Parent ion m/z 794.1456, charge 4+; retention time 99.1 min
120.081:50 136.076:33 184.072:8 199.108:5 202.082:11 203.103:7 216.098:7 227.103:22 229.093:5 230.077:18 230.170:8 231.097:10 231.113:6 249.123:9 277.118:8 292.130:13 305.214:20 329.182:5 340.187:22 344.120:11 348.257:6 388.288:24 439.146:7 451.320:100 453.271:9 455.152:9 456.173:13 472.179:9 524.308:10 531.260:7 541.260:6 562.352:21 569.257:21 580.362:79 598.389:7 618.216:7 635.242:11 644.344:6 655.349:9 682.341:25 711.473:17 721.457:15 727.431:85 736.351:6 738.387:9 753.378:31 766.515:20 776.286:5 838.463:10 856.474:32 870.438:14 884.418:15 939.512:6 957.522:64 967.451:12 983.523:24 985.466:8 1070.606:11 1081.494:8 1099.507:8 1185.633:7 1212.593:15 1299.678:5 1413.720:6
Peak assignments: imm F (120.081), imm Y (136.076), int PE-CO (199.108), a2+ (202.082), int TE-CO (203.103), int TN (216.098), int PE (227.103), int NN (229.093), b2+ (230.077), int TE (231.097), int EF-CO (249.123), int EF (277.118), int YQ (292.130), intact tag (305.214), int TNL (329.182), int PEI (340.187), int NND (344.120), b4-NH3+ (439.146), y1+ (451.320), int PEIL (453.271), b4+ (456.173), int QNND (472.179), int PEILA (524.308), a5+ (541.260), y2-H2O+ (562.352), b5+ (569.257), y2+ (580.362), int PEILAM (655.349), b6+ (682.341), y3+ (727.431), b7-NH3+ (736.351), b7+ (753.378), y4-H2O+ (838.463), y4+ (856.474), b8+ (884.418), y5-H2O+ (939.512), y5+ (957.522), b9-H2O+ (967.451), b9+ (985.466), y6+ (1070.606), b10-H2O+ (1081.494), b10+ (1099.507), y7+ (1185.633), b11+ (1212.593), y8+ (1299.678), y9+ (1413.720)
First choice: NDPEILAMTNLVSAYQNNDITEFEK[+304.2071], secure
PTMs: a TMTpro tag on K25 | Matched intensity: 81% | Bond coverage: 18 of 24 | From protein: COP9 signalosome complex subunit 2 (Cops2, P61203) | Taxon: Rattus norvegicus | Neutral mass: 3172.553 Da | Residues whose order the peaks leave open: N1-D2, P3-E4, V12-Q16

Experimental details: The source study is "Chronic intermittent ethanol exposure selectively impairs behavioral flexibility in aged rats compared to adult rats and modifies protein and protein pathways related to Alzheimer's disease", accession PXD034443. The sample was prepared from Rattus norvegicus. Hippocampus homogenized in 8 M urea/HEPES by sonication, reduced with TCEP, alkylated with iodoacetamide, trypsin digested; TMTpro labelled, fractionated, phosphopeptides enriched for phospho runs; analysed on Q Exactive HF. Conditions of this sample: material: hippocampus; time: young adult (8 weeks old at start); tmt mix: ethanol gavage and water gavage rats; fraction: 17. Enzyme: trypsin. Acquired on Q Exactive HF.